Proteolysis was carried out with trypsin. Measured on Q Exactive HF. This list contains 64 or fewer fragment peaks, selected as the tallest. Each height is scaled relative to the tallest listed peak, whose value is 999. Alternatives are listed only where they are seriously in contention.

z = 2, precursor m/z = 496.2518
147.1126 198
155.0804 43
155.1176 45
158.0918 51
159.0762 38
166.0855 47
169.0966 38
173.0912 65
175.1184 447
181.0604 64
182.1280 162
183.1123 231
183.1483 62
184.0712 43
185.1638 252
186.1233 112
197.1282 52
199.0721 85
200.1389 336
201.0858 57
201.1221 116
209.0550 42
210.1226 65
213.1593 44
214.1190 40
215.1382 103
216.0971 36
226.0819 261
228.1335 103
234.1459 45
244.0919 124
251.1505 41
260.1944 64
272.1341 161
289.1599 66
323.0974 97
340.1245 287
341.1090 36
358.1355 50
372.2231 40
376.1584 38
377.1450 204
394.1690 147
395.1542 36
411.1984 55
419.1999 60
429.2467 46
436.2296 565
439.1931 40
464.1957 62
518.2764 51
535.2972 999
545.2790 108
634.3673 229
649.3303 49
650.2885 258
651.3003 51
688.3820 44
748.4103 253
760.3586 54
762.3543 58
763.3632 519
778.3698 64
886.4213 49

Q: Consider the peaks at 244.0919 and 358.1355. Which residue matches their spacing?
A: Peak-to-peak difference 114.0436; matches asparagine (N), residue mass 114.0429.

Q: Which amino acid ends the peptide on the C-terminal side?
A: R, arginine.

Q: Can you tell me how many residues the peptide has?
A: 8 residues.

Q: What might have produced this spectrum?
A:
1. ENNVVFNR | secure

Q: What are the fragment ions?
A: 535.2972 is y4, 436.2296 is y3, 175.1184 is y1, 340.1245 is b3-H2O, 226.0819 is b2-H2O, 748.4103 is y6, 634.3673 is y5, 272.1341 is y2-NH3, 244.0919 is b2, 186.1233 is internal-NV-CO, 289.1599 is y2, 419.1999 is y3-NH3, 518.2764 is y4-NH3, 158.0918 is y1-NH3, 358.1355 is b3, 439.1931 is b4-H2O, 214.1190 is internal-NV, 216.0971 is a2, 341.1090 is b3-NH3

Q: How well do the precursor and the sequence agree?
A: We calculate m/z 496.2514, so the error is +0.8 ppm.

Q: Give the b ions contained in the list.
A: b2 and b3.

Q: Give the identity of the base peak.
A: mz=535.2972; ion=y4; description=the last 4 residues (VFNR), charge 1+